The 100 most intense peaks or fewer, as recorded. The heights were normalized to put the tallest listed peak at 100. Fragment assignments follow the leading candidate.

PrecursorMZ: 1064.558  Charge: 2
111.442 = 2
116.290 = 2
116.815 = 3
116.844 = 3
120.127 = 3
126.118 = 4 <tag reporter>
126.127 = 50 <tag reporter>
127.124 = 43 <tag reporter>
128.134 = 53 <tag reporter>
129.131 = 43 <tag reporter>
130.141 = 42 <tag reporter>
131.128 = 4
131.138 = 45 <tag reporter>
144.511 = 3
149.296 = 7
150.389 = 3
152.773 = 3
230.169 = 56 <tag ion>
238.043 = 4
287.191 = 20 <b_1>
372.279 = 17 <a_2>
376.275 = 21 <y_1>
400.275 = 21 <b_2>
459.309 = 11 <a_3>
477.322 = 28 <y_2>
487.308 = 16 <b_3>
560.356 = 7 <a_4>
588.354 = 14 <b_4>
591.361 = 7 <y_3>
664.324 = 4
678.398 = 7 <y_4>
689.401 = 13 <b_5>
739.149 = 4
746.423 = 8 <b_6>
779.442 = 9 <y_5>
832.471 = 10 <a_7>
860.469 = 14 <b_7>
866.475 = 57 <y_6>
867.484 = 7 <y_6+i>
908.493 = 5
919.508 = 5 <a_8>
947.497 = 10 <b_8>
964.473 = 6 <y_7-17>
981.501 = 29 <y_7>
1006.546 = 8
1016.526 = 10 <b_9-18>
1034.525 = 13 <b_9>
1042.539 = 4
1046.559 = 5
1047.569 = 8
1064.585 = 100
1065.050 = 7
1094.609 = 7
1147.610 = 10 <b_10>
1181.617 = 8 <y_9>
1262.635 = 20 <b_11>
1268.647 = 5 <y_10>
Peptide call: [TMT6plex]-GLSTTGNSSLN[Deamidated]STSNTK[TMT6plex]
ID confidence: almost certain, 99%
Theoretical neutral mass: 2127.1061 Da
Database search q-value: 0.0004
Protein's organism: Mus musculus

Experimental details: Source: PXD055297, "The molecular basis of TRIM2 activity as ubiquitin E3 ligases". Species listed for the study: Homo sapiens and Mus musculus. The sample: method: TMT isobaric labelling, high pH reversed-phase fractionation, nanoLC-MS/MS DDA; fraction: fraction 11. The proteins had been digested by trypsin. These are HCD spectra.